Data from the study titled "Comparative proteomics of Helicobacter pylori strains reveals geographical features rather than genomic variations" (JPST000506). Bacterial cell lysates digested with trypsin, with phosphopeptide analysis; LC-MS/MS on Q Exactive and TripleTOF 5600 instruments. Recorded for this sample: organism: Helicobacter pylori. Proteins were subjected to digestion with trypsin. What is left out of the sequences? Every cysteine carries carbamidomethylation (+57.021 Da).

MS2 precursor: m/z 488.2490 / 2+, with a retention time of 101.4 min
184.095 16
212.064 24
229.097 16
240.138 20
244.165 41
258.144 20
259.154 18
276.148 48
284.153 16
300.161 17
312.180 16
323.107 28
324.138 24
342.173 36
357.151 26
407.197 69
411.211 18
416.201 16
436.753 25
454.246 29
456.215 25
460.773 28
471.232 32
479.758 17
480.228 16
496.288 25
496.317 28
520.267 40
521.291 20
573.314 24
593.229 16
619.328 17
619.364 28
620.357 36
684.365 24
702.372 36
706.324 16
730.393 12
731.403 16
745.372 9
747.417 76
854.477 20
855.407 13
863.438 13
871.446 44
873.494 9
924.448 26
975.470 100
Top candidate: NNQVIMEK
Assignment confidence: likely
Close rivals: none close
Ions assigned:
184.095 16 n/a
212.064 24 b2-NH3
229.097 16 b2
240.138 20 n/a
244.165 41 n/a
258.144 20 y2-H2O
259.154 18 n/a
276.148 48 n/a
284.153 16 n/a
300.161 17 n/a
312.180 16 n/a
323.107 28 n/a
324.138 24 n/a
342.173 36 n/a
357.151 26 b3
407.197 69 y3
411.211 18 n/a
416.201 16 n/a
436.753 25 n/a
454.246 29 n/a
456.215 25 b4
460.773 28 n/a
471.232 32 n/a
479.758 17 n/a
480.228 16 n/a
496.288 25 n/a
496.317 28 n/a
520.267 40 n/a
521.291 20 n/a
573.314 24 n/a
593.229 16 n/a
619.328 17 n/a
619.364 28 n/a
620.357 36 n/a
684.365 24 n/a
702.372 36 n/a
706.324 16 n/a
730.393 12 y6-NH3
731.403 16 n/a
745.372 9 n/a
747.417 76 y6
854.477 20 n/a
855.407 13 n/a
863.438 13 n/a
871.446 44 n/a
873.494 9 n/a
924.448 26 n/a
975.470 100 n/a